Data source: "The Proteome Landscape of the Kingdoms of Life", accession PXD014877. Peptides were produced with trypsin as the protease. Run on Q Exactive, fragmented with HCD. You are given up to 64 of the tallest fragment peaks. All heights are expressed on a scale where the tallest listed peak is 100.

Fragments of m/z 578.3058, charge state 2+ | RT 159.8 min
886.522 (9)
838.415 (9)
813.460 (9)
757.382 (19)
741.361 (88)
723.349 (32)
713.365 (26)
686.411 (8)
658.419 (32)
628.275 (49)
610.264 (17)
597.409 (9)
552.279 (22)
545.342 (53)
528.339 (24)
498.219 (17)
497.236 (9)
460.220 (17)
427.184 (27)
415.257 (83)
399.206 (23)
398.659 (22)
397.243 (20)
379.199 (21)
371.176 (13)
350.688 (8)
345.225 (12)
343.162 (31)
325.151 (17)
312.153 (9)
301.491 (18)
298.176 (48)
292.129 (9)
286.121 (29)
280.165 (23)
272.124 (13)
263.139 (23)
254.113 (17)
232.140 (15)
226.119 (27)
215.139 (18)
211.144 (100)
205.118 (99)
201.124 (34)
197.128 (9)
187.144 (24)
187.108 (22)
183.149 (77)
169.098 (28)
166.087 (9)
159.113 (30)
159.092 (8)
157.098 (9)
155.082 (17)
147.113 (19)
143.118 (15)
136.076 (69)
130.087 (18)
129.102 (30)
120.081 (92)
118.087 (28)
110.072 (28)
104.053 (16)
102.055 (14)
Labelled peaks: 118.087 -> y(1) +V; 205.118 -> y(2) +S; 415.257 -> y(4) +PL; 528.339 -> y(5) +L; 813.460 -> y(8) +PGM; 272.124 -> b(3) +PSS; 343.162 -> b(4) +A; 497.236 -> b(6) +PG; 628.275 -> b(7) +M; 741.361 -> b(8) +L; 838.415 -> b(9) +P; 187.108 -> y(2)-H2O; 397.243 -> y(4)-H2O; 254.113 -> b(3)-H2O; 325.151 -> b(4)-H2O; 610.264 -> b(7)-H2O; 723.349 -> b(8)-H2O; 157.098 -> a(2); 713.365 -> a(8); 226.119 -> APG internal; 280.165 -> PLS-H2O internal; 286.121 -> PGM internal; 298.176 -> PLS internal; 399.206 -> PGML internal; 104.053 -> M immonium
Suggested sequence: PSSAPGMLPLSV - very high, 99%
Mass error: -3.0 ppm; Share of listed intensity explained: 43%; Bond coverage: 8 of 11; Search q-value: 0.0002; Measured neutral mass: 1154.597 Da; Stretches of unproven order: P1-S3, P5-G6